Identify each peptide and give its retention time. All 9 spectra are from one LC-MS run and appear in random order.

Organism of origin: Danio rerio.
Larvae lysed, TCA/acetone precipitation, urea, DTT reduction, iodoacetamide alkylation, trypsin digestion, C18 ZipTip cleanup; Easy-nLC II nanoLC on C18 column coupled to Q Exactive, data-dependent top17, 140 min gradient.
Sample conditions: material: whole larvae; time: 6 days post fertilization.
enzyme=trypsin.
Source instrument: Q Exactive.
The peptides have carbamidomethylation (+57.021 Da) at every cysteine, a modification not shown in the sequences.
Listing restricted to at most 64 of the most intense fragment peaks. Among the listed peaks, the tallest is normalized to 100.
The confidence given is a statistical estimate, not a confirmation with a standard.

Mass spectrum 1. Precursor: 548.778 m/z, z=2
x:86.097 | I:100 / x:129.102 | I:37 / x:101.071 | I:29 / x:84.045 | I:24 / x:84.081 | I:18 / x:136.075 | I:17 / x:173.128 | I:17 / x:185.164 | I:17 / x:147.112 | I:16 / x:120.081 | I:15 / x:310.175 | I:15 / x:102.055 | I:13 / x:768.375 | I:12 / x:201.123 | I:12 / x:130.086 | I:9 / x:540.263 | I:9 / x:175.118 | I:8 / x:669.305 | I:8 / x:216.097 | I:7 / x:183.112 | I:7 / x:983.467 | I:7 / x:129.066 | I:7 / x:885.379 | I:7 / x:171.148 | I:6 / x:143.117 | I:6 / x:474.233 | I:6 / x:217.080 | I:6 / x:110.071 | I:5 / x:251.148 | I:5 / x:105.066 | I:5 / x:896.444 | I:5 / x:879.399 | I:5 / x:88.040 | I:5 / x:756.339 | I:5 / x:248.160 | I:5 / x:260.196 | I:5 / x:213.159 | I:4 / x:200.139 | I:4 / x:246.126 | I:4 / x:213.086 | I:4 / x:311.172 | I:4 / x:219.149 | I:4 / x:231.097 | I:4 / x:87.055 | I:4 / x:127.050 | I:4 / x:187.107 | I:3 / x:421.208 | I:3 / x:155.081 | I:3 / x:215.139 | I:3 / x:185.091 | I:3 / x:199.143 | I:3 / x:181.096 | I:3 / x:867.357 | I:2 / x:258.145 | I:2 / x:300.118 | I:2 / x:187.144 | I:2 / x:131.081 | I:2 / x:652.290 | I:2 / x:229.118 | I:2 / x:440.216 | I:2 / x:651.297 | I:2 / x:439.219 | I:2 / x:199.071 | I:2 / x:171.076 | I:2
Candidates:
#1 LSQVETEYK 99%
Marked peaks:
147.112	y1+
310.175	y2+
439.219	y3+
540.263	y4+
669.305	y5+
768.375	y6+
896.444	y7+
983.467	y8+
201.123	b2+
129.102	y1-H2O+
130.086	y1-NH3+
421.208	y3-H2O+
651.297	y5-H2O+
879.399	y7-NH3+
183.112	b2-H2O+
311.172	b3-H2O+
173.128	a2+
213.086	internal-ET-H2O
216.097	internal-SQ
229.118	internal-VE
231.097	internal-ET
84.045	immonium E-H2O
84.081	immonium K-NH3
86.097	immonium L/I
101.071	immonium Q
102.055	immonium E
136.075	immonium Y
tR = 46.6 min

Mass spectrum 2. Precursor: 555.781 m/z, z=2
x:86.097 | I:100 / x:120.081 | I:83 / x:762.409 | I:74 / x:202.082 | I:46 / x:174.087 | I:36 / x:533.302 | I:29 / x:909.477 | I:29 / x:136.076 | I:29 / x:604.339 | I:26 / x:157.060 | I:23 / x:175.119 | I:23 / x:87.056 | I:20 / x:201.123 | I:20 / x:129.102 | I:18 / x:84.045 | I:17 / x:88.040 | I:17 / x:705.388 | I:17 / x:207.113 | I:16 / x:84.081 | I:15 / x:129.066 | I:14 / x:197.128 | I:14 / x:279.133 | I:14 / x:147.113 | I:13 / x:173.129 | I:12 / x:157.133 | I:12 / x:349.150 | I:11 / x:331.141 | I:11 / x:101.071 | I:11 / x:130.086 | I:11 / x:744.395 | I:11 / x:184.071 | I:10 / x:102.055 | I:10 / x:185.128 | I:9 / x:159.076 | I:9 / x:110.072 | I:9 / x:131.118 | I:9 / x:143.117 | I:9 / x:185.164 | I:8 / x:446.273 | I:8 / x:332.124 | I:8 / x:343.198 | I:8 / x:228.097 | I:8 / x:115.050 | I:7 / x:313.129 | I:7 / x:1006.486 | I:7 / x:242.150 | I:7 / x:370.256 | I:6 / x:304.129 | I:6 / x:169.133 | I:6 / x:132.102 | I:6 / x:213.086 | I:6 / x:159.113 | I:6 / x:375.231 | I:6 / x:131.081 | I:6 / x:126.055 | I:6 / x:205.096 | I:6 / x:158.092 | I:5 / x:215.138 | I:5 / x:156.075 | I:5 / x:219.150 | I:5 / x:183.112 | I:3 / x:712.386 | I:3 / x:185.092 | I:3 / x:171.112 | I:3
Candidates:
#1 NSFGTASASIR 99%
Marked peaks:
175.119	y1+
375.231	y3+
446.273	y4+
533.302	y5+
604.339	y6+
705.388	y7+
762.409	y8+
909.477	y9+
202.082	b2+
349.150	b3+
158.092	y1-NH3+
744.395	y8-H2O+
184.071	b2-H2O+
331.141	b3-H2O+
332.124	b3-NH3+
87.056	a1+
174.087	a2+
131.081	internal-GT-CO
159.076	internal-GT
173.129	internal-SI-CO
183.112	internal-SI-H2O
201.123	internal-SI
205.096	internal-FG
86.097	immonium L/I
120.081	immonium F
tR = 54.4 min

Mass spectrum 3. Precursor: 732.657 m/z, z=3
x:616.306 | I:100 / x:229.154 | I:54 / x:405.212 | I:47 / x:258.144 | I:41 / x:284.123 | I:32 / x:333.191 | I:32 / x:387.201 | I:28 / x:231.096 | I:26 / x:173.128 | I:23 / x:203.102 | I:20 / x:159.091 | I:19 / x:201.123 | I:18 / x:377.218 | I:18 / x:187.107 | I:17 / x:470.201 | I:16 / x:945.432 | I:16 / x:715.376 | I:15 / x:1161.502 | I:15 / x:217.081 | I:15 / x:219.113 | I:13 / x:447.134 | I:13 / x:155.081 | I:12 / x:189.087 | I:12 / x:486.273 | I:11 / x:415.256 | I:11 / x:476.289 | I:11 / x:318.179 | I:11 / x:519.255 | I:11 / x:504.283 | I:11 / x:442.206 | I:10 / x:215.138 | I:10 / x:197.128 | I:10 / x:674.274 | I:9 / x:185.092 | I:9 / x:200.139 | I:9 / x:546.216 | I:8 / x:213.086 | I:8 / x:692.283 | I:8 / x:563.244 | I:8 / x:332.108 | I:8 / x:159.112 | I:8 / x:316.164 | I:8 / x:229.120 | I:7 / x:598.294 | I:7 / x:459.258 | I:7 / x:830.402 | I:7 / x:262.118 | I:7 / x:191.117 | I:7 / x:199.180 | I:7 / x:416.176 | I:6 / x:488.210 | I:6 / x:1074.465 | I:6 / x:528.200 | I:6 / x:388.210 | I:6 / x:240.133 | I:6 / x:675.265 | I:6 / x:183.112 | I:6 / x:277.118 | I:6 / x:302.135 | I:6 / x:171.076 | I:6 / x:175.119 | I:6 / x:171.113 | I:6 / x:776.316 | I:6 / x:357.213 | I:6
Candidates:
#1 TEANFETEISEDDVPGEWK 99%
Marked peaks:
333.191	y2+
519.255	y4+
616.306	y5+
715.376	y6+
830.402	y7+
945.432	y8+
1074.465	y9+
1161.502	y10+
231.096	b2+
302.135	b3+
416.176	b4+
563.244	b5+
692.283	b6+
316.164	y2-NH3+
598.294	y5-H2O+
213.086	b2-H2O+
284.123	b3-H2O+
546.216	b5-NH3+
674.274	b6-H2O+
675.265	b6-NH3+
203.102	a2+
155.081	internal-PG
173.128	internal-IS-CO
183.112	internal-IS-H2O
189.087	internal-SE-CO
197.128	internal-VP
201.123	internal-IS
217.081	internal-SE
262.118	internal-NF
277.118	internal-FE
332.108	internal-SED
447.134	internal-SEDD
470.201	internal-PGEW
159.091	immonium W
tR = 92.9 min

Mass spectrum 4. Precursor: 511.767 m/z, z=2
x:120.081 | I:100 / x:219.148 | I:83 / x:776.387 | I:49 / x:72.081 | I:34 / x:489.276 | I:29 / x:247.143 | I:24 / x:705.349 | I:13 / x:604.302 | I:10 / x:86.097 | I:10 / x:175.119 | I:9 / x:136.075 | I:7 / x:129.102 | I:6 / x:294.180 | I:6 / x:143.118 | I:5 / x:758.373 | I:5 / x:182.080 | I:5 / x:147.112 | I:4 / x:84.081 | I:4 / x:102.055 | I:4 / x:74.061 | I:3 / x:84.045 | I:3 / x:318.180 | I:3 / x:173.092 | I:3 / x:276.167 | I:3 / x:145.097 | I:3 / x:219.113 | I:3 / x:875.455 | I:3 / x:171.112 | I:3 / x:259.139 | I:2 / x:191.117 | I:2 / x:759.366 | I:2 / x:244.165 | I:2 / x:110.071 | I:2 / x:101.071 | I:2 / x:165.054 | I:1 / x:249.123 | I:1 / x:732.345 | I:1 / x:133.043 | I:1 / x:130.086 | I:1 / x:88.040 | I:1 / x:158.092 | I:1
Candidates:
#1 FVATDGGVTR 99%
Marked peaks:
175.119	y1+
276.167	y2+
489.276	y5+
604.302	y6+
705.349	y7+
776.387	y8+
875.455	y9+
247.143	b2+
318.180	b3+
158.092	y1-NH3+
259.139	y2-NH3+
758.373	y8-H2O+
759.366	y8-NH3+
219.148	a2+
143.118	internal-VA-CO
145.097	internal-AT-CO
171.112	internal-VA
173.092	internal-AT
72.081	immonium V
74.061	immonium T
88.040	immonium D
120.081	immonium F
tR = 46.8 min

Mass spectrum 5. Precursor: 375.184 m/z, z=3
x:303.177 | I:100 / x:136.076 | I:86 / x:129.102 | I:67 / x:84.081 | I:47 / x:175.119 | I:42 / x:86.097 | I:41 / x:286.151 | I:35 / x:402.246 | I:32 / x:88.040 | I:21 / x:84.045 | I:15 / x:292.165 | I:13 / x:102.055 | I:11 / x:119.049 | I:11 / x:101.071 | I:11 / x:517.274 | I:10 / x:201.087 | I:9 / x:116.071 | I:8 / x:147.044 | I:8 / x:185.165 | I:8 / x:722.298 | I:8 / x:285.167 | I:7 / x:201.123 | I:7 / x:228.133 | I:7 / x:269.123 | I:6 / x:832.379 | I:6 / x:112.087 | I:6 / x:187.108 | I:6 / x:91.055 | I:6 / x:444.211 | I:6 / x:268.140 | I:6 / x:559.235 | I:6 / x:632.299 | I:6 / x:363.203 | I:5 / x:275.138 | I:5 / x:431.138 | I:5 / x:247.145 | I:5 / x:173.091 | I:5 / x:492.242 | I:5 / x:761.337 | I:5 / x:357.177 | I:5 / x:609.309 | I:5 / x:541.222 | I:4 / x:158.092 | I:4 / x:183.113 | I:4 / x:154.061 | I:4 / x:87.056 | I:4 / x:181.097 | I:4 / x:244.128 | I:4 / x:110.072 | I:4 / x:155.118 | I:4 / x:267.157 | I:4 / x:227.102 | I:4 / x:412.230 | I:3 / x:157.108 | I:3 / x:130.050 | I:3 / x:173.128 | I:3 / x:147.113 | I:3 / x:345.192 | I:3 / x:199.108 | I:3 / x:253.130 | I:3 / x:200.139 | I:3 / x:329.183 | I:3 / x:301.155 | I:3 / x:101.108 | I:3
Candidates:
#1 YKAEDDVQR 99%
Marked peaks:
175.119	y1+
303.177	y2+
402.246	y3+
517.274	y4+
632.299	y5+
761.337	y6+
832.379	y7+
292.165	b2+
363.203	b3+
492.242	b4+
722.298	b6+
157.108	y1-H2O+
158.092	y1-NH3+
285.167	y2-H2O+
286.151	y2-NH3+
275.138	b2-NH3+
345.192	b3-H2O+
173.091	internal-AE-CO
200.139	internal-KA
201.087	internal-AE
228.133	internal-VQ
329.183	internal-KAE
431.138	internal-AEDD
444.211	internal-KAED
84.045	immonium E-H2O
84.081	immonium K-NH3
88.040	immonium D
101.071	immonium Q
101.108	immonium K
102.055	immonium E
112.087	immonium R-NH3
136.076	immonium Y
tR = 29.6 min

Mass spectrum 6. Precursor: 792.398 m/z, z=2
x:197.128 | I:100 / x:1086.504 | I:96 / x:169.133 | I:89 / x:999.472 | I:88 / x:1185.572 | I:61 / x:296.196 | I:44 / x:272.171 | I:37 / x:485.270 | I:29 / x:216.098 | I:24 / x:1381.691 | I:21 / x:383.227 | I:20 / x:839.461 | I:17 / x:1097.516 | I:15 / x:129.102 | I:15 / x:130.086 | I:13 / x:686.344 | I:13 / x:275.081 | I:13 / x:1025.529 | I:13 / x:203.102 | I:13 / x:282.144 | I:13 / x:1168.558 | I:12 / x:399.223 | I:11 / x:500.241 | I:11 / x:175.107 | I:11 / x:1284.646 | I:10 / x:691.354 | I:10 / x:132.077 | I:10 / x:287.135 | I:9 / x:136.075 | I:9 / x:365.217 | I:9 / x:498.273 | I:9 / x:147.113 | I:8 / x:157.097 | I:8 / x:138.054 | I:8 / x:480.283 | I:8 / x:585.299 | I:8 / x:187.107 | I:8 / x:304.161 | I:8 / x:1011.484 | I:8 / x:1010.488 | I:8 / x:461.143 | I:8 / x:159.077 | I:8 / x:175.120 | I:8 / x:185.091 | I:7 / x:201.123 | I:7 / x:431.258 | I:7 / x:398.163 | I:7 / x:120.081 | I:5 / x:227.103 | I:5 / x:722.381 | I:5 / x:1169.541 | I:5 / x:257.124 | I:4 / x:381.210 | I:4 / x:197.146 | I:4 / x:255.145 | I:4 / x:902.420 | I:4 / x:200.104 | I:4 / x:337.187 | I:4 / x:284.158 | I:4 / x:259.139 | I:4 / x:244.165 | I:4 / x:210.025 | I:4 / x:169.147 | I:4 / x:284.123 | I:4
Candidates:
#1 TTPVVSPSETSPEPR 99%
Marked peaks:
175.120	y1+
272.171	y2+
498.273	y4+
585.299	y5+
686.344	y6+
902.420	y8+
999.472	y9+
500.241	y9++
1086.504	y10+
1185.572	y11+
1284.646	y12+
1381.691	y13+
691.354	y13++
203.102	b2+
399.223	b4+
255.145	y2-NH3+
1168.558	y11-NH3+
185.091	b2-H2O+
282.144	b3-H2O+
381.210	b4-H2O+
480.283	b5-H2O+
175.107	a2+
169.133	internal-PV-CO
187.107	internal-VS
197.128	internal-PV
227.103	internal-PE
284.158	internal-VSP
296.196	internal-PVV
383.227	internal-PVVS
tR = 53.4 min

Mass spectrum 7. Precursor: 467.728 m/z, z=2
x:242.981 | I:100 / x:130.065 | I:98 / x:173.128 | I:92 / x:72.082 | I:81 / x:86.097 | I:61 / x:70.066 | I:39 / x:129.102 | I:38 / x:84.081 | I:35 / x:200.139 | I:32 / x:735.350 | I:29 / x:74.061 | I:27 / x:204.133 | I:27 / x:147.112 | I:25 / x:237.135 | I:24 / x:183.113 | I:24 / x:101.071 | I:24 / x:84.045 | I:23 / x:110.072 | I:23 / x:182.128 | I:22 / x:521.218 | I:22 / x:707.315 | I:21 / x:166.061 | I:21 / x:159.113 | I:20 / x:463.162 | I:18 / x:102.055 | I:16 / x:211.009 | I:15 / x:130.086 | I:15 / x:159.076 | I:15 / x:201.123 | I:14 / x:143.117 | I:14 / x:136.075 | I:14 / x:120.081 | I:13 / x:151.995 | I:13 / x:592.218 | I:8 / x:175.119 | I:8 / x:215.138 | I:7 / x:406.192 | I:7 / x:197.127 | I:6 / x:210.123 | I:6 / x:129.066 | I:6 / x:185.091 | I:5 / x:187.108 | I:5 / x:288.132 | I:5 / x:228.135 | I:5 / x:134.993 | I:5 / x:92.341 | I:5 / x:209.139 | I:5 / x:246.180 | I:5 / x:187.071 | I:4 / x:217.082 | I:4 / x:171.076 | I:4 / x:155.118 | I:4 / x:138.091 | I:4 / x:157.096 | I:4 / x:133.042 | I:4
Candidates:
#1 QVSVDSDGK 99%
Marked peaks:
147.112	y1+
204.133	y2+
406.192	y4+
521.218	y5+
707.315	y7+
228.135	b2+
129.102	y1-H2O+
130.086	y1-NH3+
187.108	y2-NH3+
210.123	b2-H2O+
101.071	a1+
200.139	a2+
72.082	immonium V
84.045	immonium Q-NH3
84.081	immonium K-NH3
tR = 23.4 min

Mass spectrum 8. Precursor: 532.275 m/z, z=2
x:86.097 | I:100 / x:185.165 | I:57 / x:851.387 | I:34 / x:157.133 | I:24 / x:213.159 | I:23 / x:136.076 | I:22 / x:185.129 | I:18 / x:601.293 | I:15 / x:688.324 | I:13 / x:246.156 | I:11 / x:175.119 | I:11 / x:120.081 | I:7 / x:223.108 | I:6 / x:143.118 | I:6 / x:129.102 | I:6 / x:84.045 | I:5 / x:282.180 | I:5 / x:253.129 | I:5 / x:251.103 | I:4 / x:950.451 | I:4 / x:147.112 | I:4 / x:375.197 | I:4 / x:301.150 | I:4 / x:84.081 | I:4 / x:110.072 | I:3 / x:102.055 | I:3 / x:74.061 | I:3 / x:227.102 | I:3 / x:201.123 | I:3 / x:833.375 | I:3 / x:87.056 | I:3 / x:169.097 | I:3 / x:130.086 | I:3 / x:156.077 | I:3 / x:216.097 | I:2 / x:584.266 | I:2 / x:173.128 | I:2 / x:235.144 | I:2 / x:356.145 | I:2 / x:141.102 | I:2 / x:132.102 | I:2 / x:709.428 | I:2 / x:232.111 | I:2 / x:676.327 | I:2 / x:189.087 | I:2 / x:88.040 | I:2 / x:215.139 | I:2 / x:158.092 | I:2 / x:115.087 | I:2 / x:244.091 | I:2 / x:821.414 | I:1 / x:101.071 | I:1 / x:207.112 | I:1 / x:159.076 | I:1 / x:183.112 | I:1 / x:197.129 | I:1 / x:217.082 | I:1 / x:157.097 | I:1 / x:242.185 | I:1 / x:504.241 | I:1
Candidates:
#1 IVYSPEEAR 99%
Marked peaks:
175.119	y1+
246.156	y2+
375.197	y3+
504.241	y4+
601.293	y5+
301.150	y5++
688.324	y6+
851.387	y7+
950.451	y8+
213.159	b2+
158.092	y1-NH3+
584.266	y5-NH3+
833.375	y7-H2O+
185.165	a2+
223.108	internal-YS-CO
227.102	internal-PE
251.103	internal-YS
356.145	internal-PEE
84.045	immonium E-H2O
86.097	immonium L/I
102.055	immonium E
136.076	immonium Y
tR = 48.6 min

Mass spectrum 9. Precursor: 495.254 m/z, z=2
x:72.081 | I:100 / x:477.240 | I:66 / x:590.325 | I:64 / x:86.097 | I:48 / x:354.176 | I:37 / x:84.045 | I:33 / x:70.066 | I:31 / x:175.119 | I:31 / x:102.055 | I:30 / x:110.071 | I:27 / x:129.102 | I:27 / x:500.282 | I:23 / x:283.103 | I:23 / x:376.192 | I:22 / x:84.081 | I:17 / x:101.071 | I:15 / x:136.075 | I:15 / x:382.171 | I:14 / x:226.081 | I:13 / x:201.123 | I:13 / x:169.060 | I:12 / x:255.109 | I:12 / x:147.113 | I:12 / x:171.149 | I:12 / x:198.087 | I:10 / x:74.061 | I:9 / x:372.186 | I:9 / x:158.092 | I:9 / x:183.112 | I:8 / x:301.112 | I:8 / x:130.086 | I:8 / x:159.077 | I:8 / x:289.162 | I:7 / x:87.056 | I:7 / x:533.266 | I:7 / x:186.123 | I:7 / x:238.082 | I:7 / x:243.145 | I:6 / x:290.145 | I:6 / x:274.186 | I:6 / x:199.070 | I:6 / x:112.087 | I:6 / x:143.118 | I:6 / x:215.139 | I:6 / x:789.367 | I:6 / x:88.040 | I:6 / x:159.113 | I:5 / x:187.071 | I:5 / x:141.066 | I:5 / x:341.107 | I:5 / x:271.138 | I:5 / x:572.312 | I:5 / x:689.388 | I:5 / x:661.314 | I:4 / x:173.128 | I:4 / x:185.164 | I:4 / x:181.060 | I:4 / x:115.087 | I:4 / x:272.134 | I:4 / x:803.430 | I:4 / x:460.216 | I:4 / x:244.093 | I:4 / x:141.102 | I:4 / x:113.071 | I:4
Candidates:
#1 EGGGVITSGGR 99%
Marked peaks:
175.119	y1+
289.162	y3+
376.192	y4+
477.240	y5+
590.325	y6+
689.388	y7+
803.430	y9+
187.071	b2+
244.093	b3+
301.112	b4+
158.092	y1-NH3+
272.134	y3-NH3+
460.216	y5-NH3+
572.312	y6-H2O+
169.060	b2-H2O+
226.081	b3-H2O+
283.103	b4-H2O+
382.171	b5-H2O+
102.055	a1+
159.077	a2+
215.139	internal-IT
271.138	internal-GGGV
72.081	immonium V
74.061	immonium T
84.045	immonium E-H2O
86.097	immonium L/I
112.087	immonium R-NH3
tR = 35.6 min